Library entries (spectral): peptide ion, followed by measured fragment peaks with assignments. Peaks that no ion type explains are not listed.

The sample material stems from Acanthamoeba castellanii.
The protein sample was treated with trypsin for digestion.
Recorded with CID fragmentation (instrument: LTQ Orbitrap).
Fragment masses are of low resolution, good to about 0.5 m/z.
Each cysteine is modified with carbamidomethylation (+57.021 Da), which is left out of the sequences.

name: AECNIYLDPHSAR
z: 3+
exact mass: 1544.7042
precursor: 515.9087
m/z	norm. int.	label
201.1	8	b2
284.2	52	y5++
333.1	9	y3 or a3
449.5	12	y11+++
470.3	5	y4
475.2	3	b4
479.9	63	y8++
536.4	11	y9++
567.4	8	y5
568.4	3	y5 13C
571.2	8	b5-NH3
588.3	10	b5
593.2	16	y10++
673.6	100	y11++
682.4	3	y6
979.3	6	b8
Certainty: secure, 99%

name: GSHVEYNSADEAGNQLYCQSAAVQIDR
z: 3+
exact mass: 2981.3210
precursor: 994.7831
m/z	norm. int.	label
531.5	73	y4
532.5	17	y4 13C
630.5	55	y5
701.5	42	y6
772.6	53	y7
773.6	15	y7 13C
780.4	15	b15++
837.3	29	b16++
859.5	100	y8
918.5	24	b17++
945.5	39	b9
976.1	19	y26+++
987.5	20	y9
1062.5	18	b19++
1147.7	74	y10
1148.7	27	y10 13C
1177.2	18	b22++
1189.8	30	b11
1227.0	97	b23++
1237.3	37	y22++
1260.6	36	b12
1290.8	21	b24++
1310.7	30	y11
1347.6	26	b25++
Certainty: secure, 99%

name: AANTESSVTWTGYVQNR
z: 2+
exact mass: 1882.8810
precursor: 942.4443
m/z	norm. int.	label
417.3	19	y3
418.4	7	y3 13C
516.3	32	y4
644.4	9	b7-NH3
679.5	25	y5
680.5	12	y5 13C
736.5	53	y6
737.5	19	y6 13C
742.5	12	b8-H2O
743.5	27	b8-NH3
760.5	8	b8
837.6	68	y7
838.6	33	y7 13C
843.6	12	b9-H2O
861.6	11	b9
862.5	13	y15-H2O++
1023.7	48	y8
1024.6	20	y8 13C
1029.5	22	b10-H2O
1047.6	18	b10
1107.7	6	y9-NH3
1124.6	100	y9
1125.7	74	y9 13C
1131.6	10	b11-NH3
1148.7	10	b11
1149.7	7	b11 13C
1223.8	10	y10
1224.7	10	y10 13C
1310.7	15	y11
1350.8	6	b13-H2O
1368.7	7	b13
1397.9	21	y12
1398.8	16	y12 13C
1467.8	14	b14
1468.8	8	b14 13C
Certainty: secure, 99%

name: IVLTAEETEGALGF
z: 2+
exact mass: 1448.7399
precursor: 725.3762
m/z	norm. int.	label
223.1	25	y2
336.3	29	y3
389.4	29	y4-H2O
609.6	24	b6-H2O
627.4	29	b6
694.5	86	y7
756.7	38	b7
823.7	45	y8
857.8	49	b8
968.7	33	b9-H2O
1043.8	24	b10
1114.6	100	b11
1124.8	27	y11
1227.9	91	b12
1228.8	62	b12 13C
1284.7	34	b13
1285.9	24	b13 13C
Certainty: secure, 99%

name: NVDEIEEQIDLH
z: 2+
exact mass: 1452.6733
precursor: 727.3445
m/z	norm. int.	label
269.3	16	y2
384.2	55	y3
458.2	42	b4
497.4	15	y4
554.4	10	b5-NH3
571.4	38	b5
625.6	14	y5
700.5	41	b6
717.8	51	precursor-H2O++
754.5	26	y6
829.5	28	b7
883.5	100	y7
884.5	24	y7 13C
996.6	48	y8
997.6	22	y8 13C
1070.7	22	b9
1125.7	14	y9
1240.7	65	y10
1241.7	19	y10 13C
Certainty: secure, 99%

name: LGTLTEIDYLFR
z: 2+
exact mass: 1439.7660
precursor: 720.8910
m/z	norm. int.	label
272.2	11	b3
322.2	11	y2
357.2	3	a4
435.2	9	y3
468.3	11	b5-H2O
469.2	3	b5-H2O 13C
486.4	6	b5
597.4	19	b6-H2O
598.4	23	y4
599.3	11	y4 13C
615.4	7	b6
616.5	3	b6 13C
627.0	56	y10-H2O++
655.6	13	y11-H2O++
710.4	10	b7-H2O
712.0	100	precursor-H2O++
825.5	6	b8-H2O
826.5	37	y6
827.5	15	y6 13C
843.5	8	b8
844.5	3	b8 13C
955.5	44	y7
956.5	25	y7 13C
1038.6	3	y8-H2O
1056.5	57	y8
1057.5	30	y8 13C
1101.6	6	b10-H2O
1102.6	4	b10-H2O 13C
1169.7	11	y9
1170.6	4	y9 13C
1327.7	3	y11
Certainty: secure, 99%